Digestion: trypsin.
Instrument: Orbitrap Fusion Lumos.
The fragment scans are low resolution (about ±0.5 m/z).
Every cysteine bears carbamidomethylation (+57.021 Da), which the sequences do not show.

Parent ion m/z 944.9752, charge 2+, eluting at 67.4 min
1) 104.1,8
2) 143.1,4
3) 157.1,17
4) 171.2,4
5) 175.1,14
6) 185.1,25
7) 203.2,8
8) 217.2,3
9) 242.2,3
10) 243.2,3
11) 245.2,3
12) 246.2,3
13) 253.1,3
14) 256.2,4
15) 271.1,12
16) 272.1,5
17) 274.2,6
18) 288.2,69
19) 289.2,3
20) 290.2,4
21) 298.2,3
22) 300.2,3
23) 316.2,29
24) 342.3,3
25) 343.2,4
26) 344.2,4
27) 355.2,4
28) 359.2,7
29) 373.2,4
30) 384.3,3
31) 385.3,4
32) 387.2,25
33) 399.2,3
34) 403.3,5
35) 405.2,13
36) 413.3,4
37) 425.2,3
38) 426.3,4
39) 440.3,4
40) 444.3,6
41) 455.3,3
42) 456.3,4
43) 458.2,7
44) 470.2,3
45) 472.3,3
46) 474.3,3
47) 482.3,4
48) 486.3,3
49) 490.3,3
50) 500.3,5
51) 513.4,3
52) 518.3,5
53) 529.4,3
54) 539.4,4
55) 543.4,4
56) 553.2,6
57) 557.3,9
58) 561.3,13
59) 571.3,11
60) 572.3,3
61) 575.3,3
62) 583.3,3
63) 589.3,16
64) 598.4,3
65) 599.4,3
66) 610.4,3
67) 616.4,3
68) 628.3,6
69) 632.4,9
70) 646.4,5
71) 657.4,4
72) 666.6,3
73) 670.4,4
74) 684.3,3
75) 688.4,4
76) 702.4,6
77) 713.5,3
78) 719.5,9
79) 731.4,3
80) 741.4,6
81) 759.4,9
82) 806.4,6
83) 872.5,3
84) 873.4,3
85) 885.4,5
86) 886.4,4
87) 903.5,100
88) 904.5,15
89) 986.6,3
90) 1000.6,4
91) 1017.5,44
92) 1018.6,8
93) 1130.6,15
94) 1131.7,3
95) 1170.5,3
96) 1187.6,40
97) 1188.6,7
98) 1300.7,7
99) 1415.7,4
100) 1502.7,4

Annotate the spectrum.
immonium M at 104.1 | y(1)-H2O or a(2) at 157.1 | y(1) at 175.1 | b(2) at 185.1 | y(2)-NH3 at 271.1 | y(2) or a(3) at 288.2 | b(3)-H2O at 298.2 | b(3) at 316.2 | a(4) at 359.2 | y(3)-H2O at 385.3 | b(4) at 387.2 | y(3) at 403.3 | b(5)-H2O at 456.3 | b(5) at 474.3 | y(4)-H2O at 486.3 | y(5)-H2O at 543.4 | y(5) at 561.3 | b(6)-H2O at 571.3 | b(6) at 589.3 | y(6) at 632.4 | b(7)-H2O at 684.3 | y(7) at 719.5 | a(8) at 731.4 | b(8)-H2O at 741.4 | b(8) at 759.4 | y(8) at 806.4 | b(9) at 872.5 | y(9)-H2O at 885.4 | y(9) at 903.5 | y(9)+i at 904.5 | b(10) at 986.6 | y(10)-NH3 at 1000.6 | y(10) at 1017.5 | y(10)+i at 1018.6 | y(11) at 1130.6 | y(11)+i at 1131.7 | y(12) at 1187.6 | y(12)+i at 1188.6 | y(14) at 1415.7 | y(15) at 1502.7

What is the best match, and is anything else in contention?
AIMASDLGLNPSSAGTDIR - high, 99%

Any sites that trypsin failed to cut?
Missed cleavages: none.

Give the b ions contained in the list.
b2, b3, b4, b5, b6, b8, b9 and b10.

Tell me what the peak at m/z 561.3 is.
It is y(5) at m/z 561.3: the last 5 residues (GTDIR), charge 1+.

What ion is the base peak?
m/z 903.5 corresponds to y(9), i.e. the last 9 residues (PSSAGTDIR), charge 1+.